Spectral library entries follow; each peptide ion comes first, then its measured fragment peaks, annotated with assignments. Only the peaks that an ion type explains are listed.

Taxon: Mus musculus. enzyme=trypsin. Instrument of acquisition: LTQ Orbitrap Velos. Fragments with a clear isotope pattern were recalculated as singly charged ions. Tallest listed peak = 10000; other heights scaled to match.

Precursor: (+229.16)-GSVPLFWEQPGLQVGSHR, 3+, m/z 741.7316
[
950.530 10000 (y9);
830.510 6841 (b6);
159.094 4838 (immonium W);
683.440 3588 (b5);
473.298 1764 (b3);
120.082 1744 (immonium F);
1078.591 1575 (y10);
853.475 1210 (y8);
1273.687 1131 (b9);
1016.584 1116 (b7);
1145.636 956 (b8);
1060.580 663 (y10-18);
1207.631 660 (y11);
456.237 585 (y4);
555.308 567 (y5)
]
Conf.: confident

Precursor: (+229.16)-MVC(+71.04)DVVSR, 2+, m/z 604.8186
[
749.357 10000 (b4);
1208.638 6590 (parent);
230.171 4901 (intact tag);
848.428 4401 (b5);
175.120 4140 (y1);
361.213 3062 (b1);
389.151 2019 (internal VC(+71.04)D);
245.126 1844 (y2-17);
333.218 1502 (a1);
158.093 1181 (y1-17);
290.082 1096 (internal C(+71.04)D);
947.492 935 (b6);
262.152 877 (y2);
112.087 689 (immonium R-17);
634.329 689 (b3);
488.219 607 (internal VC(+71.04)DV);
575.317 562 (y5);
432.285 512 (a2);
820.432 489 (a5);
344.194 423 (y3-17);
187.109 401 (internal VS);
558.293 295 (y5-17);
274.123 255 (internal VC(+71.04))
]
Conf.: fairly confident

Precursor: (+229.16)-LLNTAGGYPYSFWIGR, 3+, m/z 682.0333
[
1025.521 10000 (y8);
136.076 5894 (immonium Y);
856.510 5459 (b7);
1019.573 3071 (b8);
765.405 2581 (y6);
928.467 2145 (y7);
671.430 1992 (b4);
233.129 1342 (internal YP-28);
799.487 1242 (b6);
1302.628 1149 (y11);
570.382 1139 (b3);
991.577 1114 (a8);
678.371 1010 (y5);
742.466 1000 (b5);
653.420 818 (b4-18);
456.339 652 (b2);
531.305 596 (y4);
261.123 592 (internal YP);
828.514 411 (a7);
232.140 404 (y2);
348.155 375 (internal PYS);
159.092 352 (immonium W);
343.254 342 (b1);
330.145 277 (internal PYS-18);
724.457 258 (b5-18);
345.225 250 (y3);
175.119 242 (y1);
120.081 199 (immonium F);
1007.504 198 (y8-18);
643.431 173 (a4);
504.260 150 (y8-18^2);
315.259 149 (a1);
910.458 132 (y7-18);
230.170 126 (intact tag);
714.475 114 (a5)
]
Conf.: confident

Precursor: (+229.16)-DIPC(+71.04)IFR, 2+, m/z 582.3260
[
819.455 10000 (y6);
458.282 9730 (b2);
345.198 8640 (b1);
1163.646 8225 (parent);
175.119 6536 (y1);
729.382 5514 (b4);
706.371 5221 (y5);
120.081 4421 (immonium F);
230.171 3777 (intact tag);
272.107 3527 (internal PC(+71.04));
430.287 3232 (a2);
701.388 2547 (a4);
305.161 2287 (y4^2);
385.191 2285 (internal IPC(+71.04));
689.346 2285 (y5-17);
244.112 1734 (internal PC(+71.04)-28);
158.093 1625 (y1-17);
842.469 1243 (b5);
814.471 1229 (a5);
322.188 1089 (y2);
555.333 980 (b3);
112.087 751 (immonium R-17);
802.428 584 (y6-17)
]
Conf.: confident